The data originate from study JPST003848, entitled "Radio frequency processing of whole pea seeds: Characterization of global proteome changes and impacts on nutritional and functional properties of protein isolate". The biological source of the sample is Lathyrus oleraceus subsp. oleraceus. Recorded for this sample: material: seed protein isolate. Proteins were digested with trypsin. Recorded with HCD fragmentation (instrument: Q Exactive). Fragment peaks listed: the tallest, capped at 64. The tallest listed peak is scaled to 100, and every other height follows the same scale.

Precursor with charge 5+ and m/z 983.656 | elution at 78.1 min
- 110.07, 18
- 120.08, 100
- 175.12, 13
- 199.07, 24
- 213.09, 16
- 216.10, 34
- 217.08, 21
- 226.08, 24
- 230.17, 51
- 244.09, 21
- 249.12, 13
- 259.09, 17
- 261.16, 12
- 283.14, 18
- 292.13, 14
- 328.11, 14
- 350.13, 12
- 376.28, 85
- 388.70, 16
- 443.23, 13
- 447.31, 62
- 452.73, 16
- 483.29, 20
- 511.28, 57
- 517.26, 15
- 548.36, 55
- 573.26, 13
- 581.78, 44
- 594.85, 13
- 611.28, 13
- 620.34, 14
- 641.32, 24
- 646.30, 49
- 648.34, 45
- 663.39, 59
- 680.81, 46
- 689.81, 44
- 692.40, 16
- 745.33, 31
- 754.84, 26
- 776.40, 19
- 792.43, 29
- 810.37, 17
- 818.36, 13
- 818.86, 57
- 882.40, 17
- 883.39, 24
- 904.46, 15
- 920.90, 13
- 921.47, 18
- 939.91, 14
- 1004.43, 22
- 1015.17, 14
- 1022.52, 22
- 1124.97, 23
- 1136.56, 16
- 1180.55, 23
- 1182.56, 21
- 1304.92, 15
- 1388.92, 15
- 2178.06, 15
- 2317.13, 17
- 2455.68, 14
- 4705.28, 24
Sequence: [TMT6plex]-SGHHQQQEESEEQNEGNSVLSGFSSEFLAQTFNTEEDTAK[TMT6plex]
Confidence in the match: 0.90
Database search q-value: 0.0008; From protein: Cupin type-1 domain-containing protein (KIW84_061509, A0A9D5A2F4); Taxon: Pisum sativum
Fragment matches:
y1	376.28
y2	447.31
y3	548.36
y4	663.39
y5	792.43
y6	921.47
y7	1022.52
y8	1136.56
b3	511.28
b4	648.34
b5	776.40
b5 2+	388.70
b6	904.46
b6 2+	452.73
b12 2+	818.36
b13 2+	882.40
b10-NH3 2+	680.81
b11-NH3 2+	745.33
a3	483.29
a4	620.34
internal-ES-H2O	199.07
internal-NT	216.10
internal-ES	217.08
internal-NE-H2O	226.08
internal-NE	244.09
internal-TF	249.12
internal-EE	259.09
internal-FL	261.16
internal-SGF	292.13
H immonium	110.07
F immonium	120.08
intact tag	230.17